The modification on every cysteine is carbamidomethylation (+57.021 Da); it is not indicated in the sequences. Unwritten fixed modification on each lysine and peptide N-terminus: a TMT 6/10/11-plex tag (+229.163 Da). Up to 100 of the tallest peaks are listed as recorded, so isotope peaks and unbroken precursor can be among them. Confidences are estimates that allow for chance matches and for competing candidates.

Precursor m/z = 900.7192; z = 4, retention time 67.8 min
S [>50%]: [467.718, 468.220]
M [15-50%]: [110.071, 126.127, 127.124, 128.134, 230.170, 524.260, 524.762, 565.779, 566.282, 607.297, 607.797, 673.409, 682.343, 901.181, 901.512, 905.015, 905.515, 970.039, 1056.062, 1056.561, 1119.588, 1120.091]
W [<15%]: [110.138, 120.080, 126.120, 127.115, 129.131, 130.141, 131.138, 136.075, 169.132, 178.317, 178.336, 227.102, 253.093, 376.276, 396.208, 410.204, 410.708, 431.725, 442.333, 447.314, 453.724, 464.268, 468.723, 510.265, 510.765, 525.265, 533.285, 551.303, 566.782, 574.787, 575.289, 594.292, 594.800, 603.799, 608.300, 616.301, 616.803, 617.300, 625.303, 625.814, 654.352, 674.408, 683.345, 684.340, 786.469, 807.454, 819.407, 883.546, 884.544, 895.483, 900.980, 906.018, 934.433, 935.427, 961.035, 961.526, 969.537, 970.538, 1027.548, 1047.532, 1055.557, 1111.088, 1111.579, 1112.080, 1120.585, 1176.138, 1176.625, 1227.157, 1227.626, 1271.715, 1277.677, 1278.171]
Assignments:
| m/z | ion |
|---|---|
| 376.276 | y(1) +K |
| 447.314 | y(2) +A |
| 673.409 | y(4) +PE |
| 883.546 | y(6) +PL |
| 1271.715 | y(9) +PYQ |
| 905.015 | y(14)++ |
| 969.537 | y(15)++ +E |
| 1055.557 | y(17)++ +GD |
| 1119.588 | y(18)++ +Q |
| 1176.138 | y(19)++ +I |
| 464.268 | b(2) +SF |
| 551.303 | b(3) +S |
| 682.343 | b(4) +M |
| 819.407 | b(5) +H |
| 410.204 | b(5)++ |
| 934.433 | b(6) +D |
| 467.718 | b(6)++ |
| 524.260 | b(7)++ +L |
| 574.787 | b(8)++ +T |
| 625.303 | b(9)++ +T |
| 961.035 | y(15)-NH3++ |
| 1111.088 | y(18)-NH3++ |
| 533.285 | b(3)-H2O |
| 565.779 | b(8)-H2O++ |
| 616.301 | b(9)-H2O++ |
| 654.352 | a(4) |
| 227.102 | int(EP) |
| 253.093 | int(HD) |
| 110.071 | Imm-H |
| 120.080 | Imm-F |
| 136.075 | Imm-Y |
| 230.170 | intact tag |
| 126.120 | reporter |
| 126.127 | reporter |
| 127.124 | reporter |
| 128.134 | reporter |
| 129.131 | reporter |
| 130.141 | reporter |
| 131.138 | reporter |
| 410.708 | b(5)++ isotope |
| 468.220 | b(6)++ isotope |
| 468.723 | b(6)++ 2nd isotope |
| 524.762 | b(7)++ isotope |
| 525.265 | b(7)++ 2nd isotope |
| 566.282 | b(8)-H2O++ isotope |
| 566.782 | b(8)-H2O++ 2nd isotope |
| 575.289 | b(8)++ isotope |
| 616.803 | b(9)-H2O++ isotope |
| 617.300 | b(9)-H2O++ 2nd isotope |
| 674.408 | y(4) isotope |
| 683.345 | b(4) isotope |
| 884.544 | y(6) isotope |
| 905.515 | y(14)++ isotope |
| 906.018 | y(14)++ 2nd isotope |
| 970.039 | y(15)++ isotope |
| 970.538 | y(15)++ 2nd isotope |
| 1056.062 | y(17)++ isotope |
| 1056.561 | y(17)++ 2nd isotope |
| 1120.091 | y(18)++ isotope |
| 1120.585 | y(18)++ 2nd isotope |
Putative IDs:
* SFSMHDLTTIQGDEPVGQRPYQPLPEAK, probability 99%
Modifications: only the fixed ones
Formula: C154[13C]8H253N39[15N]2O49S
Calculated mass: 3598.8496 Da
Precursor mass error: -0.5 ppm
Matched intensity: 76%
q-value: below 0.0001
Source protein: Receptor expression-enhancing protein 3 (REEP3, Q6NUK4)
Protein positions: 150-177
Taxon: Homo sapiens
Observed mass: 3598.848 Da
Order not shown by the fragments: S1-F2, G12-D13, P15-R19, P20-Q22, P23-L24, P25-E26

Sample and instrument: In terms of species, the sample is from Homo sapiens. Sample conditions: material: cultured cells. Digestion: trypsin. The instrument was Orbitrap Fusion Lumos, and the fragmentation method was HCD.